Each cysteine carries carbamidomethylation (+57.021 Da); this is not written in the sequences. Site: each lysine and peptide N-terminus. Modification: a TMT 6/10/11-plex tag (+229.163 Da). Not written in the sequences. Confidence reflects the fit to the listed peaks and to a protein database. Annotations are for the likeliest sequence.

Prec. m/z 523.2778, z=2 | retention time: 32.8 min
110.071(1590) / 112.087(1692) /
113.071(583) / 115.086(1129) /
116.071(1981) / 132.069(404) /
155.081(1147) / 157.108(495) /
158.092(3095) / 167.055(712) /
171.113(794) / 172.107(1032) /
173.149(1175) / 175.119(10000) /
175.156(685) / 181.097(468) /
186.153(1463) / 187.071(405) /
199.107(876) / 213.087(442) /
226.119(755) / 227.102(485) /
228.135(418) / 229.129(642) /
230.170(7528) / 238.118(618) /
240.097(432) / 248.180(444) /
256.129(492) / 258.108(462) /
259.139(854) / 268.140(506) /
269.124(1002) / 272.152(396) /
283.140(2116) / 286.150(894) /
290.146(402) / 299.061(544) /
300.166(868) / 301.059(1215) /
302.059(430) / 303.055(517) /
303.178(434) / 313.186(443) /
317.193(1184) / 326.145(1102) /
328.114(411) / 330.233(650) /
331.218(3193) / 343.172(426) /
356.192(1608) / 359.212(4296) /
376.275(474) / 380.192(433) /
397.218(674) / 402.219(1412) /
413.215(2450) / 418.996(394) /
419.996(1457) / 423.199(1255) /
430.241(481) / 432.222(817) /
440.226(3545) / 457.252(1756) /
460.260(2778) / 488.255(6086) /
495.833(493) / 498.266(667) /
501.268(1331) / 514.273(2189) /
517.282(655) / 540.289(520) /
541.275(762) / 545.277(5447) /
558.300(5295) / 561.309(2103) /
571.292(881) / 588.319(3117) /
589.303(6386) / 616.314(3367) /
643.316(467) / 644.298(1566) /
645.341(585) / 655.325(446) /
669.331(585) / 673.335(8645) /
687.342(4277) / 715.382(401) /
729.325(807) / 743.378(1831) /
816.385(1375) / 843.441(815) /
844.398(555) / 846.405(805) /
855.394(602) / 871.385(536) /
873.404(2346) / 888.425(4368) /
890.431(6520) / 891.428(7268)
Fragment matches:
y1 175.119
y2 303.178
y4 457.252
y4++ 229.129
y5 558.300
y6 687.342
b1 359.212
b2 488.255
b3 589.303
b5 743.378
y1-H2O 157.108
y1-NH3 158.092
y2-NH3 286.150
y3-NH3 343.172
y4-NH3 440.226
y5-H2O 540.289
y5-NH3 541.275
y6-H2O 669.331
b3-H2O 571.292
a1 331.218
a2 460.260
a3 561.309
a5 715.382
precursor-H2O++ 514.273
internal TPG-H2O 238.118
internal TPG 256.129
internal PGQ 283.140
imm. R-NH3 112.087
tag ion 230.170
Candidates:
* EETPGQR - toss-up
Apparently also in the isolation window: GDPDDAAR, charge 2, m/z 523.26; its peaks: y3 317.193, b2 402.219, y4 432.222, y6 644.298, b5 729.325

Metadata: organism=Homo sapiens. Recorded for this sample: strain: KKU-055; material: biliary tract cancer cells; extract: whole proteome. The proteins underwent trypsin digestion. Run on Q Exactive.